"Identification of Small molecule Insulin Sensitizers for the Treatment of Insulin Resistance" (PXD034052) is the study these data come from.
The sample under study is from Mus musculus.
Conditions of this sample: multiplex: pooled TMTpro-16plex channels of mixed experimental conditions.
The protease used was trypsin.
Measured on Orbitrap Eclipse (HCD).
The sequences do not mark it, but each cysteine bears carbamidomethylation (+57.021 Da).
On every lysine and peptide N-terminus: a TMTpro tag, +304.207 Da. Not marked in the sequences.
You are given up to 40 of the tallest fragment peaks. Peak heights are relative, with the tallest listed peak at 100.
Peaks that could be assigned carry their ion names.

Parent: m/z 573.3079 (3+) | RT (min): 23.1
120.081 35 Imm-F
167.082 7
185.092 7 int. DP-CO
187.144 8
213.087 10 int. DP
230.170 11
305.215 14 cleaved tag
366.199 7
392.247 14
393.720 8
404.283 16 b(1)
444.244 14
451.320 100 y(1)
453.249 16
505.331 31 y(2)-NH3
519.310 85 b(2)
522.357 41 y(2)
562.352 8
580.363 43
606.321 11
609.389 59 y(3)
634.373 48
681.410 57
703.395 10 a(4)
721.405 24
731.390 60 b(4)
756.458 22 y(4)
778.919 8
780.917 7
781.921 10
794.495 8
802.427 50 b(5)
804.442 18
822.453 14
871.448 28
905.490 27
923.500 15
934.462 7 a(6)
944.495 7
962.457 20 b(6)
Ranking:
* VDPDACFSAK (confidence 99%)
Molecular formula: C63[13C]14H122N14[15N]4O23S | Bonds covered: 8 of 9 | Precursor neutral mass: 1716.902 Da | Termini: one end was not made by the enzyme | Residues whose order the peaks leave open: P3-D4